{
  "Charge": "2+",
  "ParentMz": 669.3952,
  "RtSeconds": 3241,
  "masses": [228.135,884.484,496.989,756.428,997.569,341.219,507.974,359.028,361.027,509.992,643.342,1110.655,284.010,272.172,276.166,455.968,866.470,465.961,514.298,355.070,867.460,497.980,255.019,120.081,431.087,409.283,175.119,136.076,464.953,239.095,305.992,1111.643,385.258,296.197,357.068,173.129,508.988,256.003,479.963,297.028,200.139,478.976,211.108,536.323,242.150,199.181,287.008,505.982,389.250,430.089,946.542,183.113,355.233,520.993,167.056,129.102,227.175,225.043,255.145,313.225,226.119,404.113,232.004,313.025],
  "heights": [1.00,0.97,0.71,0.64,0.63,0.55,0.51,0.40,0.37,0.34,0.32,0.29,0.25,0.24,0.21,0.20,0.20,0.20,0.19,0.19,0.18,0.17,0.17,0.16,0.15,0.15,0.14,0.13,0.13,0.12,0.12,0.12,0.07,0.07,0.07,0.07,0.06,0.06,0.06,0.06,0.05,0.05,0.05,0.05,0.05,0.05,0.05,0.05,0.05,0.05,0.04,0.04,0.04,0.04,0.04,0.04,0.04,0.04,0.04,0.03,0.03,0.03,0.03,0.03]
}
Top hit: LNLLQLEELPR (0.99)
Modified residues: none
Molecular formula: C60H104N16O18
Error: +3.3 ppm
Order not fixed by the main ion series: L1-N2
Marked peaks: {"y1": 175.12, "internal LL-CO": 199.18, "a2": 200.14, "b2-NH3": 211.11, "internal LL": 227.18, "b2": 228.14, "internal LQ": 242.15, "y2-NH3": 255.15, "y2": 272.17, "a3": 313.23, "b3": 341.22, "internal LLQ": 355.23, "y3": 385.26, "y4": 514.30, "y5": 643.34, "y6": 756.43, "y7-H2O": 866.47, "y7-NH3": 867.46, "y7": 884.48, "y8": 997.57, "y9": 1110.66}

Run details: The analysed material came from Homo sapiens. Fragmentation mode: HCD.